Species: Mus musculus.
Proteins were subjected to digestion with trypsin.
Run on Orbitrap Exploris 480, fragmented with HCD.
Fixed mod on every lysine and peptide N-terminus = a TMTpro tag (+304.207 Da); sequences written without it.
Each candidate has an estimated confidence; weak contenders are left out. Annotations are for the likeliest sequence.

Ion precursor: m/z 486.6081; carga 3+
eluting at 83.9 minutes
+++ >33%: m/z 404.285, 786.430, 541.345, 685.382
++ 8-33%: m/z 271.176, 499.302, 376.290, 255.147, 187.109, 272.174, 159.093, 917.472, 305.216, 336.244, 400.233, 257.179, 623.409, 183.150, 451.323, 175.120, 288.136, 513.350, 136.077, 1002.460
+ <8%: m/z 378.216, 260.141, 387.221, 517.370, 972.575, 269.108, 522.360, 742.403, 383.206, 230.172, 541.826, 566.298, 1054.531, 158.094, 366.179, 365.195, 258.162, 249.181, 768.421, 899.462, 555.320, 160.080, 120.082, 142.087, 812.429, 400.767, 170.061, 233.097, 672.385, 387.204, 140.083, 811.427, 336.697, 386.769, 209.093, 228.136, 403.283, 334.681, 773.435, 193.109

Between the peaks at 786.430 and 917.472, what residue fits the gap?
The two peaks differ by 131.042; this matches methionine (M), residue mass 131.040.

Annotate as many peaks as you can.
175.120,y1+ +R
272.174,y2+ +P
400.233,y3+ +Q
499.302,y4+ +V
685.382,y5+ +W
786.430,y6+ +T
917.472,y7+ +M
1054.531,y8+ +H
404.285,b1+ +V
541.345,b2+ +H
271.176,b2++
672.385,b3+ +M
336.697,b3++
773.435,b4+ +T
387.221,b4++
158.094,y1-NH3+
255.147,y2-NH3+
383.206,y3-NH3+
334.681,y5-NH3++
768.421,y6-H2O+
899.462,y7-H2O+
378.216,b4-H2O++
376.290,a1+
513.350,a2+
228.136,internal VQ
233.097,internal MT
260.141,internal TW-CO
269.108,internal HM
288.136,internal TW
387.204,internal TWV
159.093,imm. W
305.216,tag ion

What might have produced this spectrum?
VHMTWVQPR
Conf.: very high, 99%

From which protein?
26S proteasome non-ATPase regulatory subunit 13 (Psmd13, Q9WVJ2), residues 331 to 339.